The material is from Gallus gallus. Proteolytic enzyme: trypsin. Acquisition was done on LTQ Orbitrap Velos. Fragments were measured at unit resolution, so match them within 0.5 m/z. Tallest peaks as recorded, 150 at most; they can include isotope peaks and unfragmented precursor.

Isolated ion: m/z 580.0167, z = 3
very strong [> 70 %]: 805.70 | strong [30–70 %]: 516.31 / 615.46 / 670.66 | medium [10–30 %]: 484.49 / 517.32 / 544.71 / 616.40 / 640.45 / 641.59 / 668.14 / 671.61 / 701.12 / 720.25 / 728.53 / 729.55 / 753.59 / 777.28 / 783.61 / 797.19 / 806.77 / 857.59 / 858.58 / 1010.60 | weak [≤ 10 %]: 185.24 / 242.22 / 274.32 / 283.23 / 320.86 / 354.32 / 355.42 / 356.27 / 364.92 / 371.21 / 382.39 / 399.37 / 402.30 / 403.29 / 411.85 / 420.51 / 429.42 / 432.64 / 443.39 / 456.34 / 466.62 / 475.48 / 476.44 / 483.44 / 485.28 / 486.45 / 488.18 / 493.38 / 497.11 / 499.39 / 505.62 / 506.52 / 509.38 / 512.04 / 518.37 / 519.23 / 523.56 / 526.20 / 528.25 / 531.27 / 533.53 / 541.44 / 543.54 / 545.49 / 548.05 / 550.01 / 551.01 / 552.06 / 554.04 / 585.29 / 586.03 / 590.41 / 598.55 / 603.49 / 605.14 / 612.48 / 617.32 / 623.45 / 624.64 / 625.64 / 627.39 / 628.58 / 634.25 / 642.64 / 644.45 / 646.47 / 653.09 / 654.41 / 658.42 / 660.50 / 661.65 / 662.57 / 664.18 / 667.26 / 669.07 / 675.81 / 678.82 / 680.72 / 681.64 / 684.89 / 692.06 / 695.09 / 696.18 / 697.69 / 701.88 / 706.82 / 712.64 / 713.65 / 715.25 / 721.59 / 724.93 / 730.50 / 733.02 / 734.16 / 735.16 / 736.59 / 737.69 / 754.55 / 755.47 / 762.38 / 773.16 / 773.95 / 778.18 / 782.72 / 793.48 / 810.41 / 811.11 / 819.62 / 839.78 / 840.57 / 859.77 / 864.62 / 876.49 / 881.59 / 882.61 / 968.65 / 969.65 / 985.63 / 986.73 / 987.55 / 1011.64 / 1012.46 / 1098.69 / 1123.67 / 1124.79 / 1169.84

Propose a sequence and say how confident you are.
  KGNVGLALQELVNKVR (confidence 0.99)

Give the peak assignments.
mz,ion
274.32,y2
364.92,y6^2
399.37,b4
402.30,y3
403.29,y3 isotope
456.34,b5
484.49,y8-18^2
516.31,y4
517.32,y4 isotope
615.46,y5
616.40,y5 isotope
640.45,b7
641.59,b7 isotope
670.66,y12^2
720.25,y13^2
728.53,y6
753.59,b8
754.55,b8 isotope
777.28,y14^2
805.70,y15^2
857.59,y7
858.58,y7 isotope
881.59,b9
985.63,y8
986.73,y8 isotope
1010.60,b10
1011.64,b10 isotope
1098.69,y9
1123.67,b11
1124.79,b11 isotope
1169.84,y10

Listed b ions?
b4, b5, b7, b8, b9, b10 and b11.

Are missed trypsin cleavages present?
2 missed, following K1 and K14.

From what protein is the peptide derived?
Complex I assembly factor ACAD9, mitochondrial (RCJMB04_20f2, Q5ZJ68), residues 449 to 464; number of other genes with the same peptide: 1.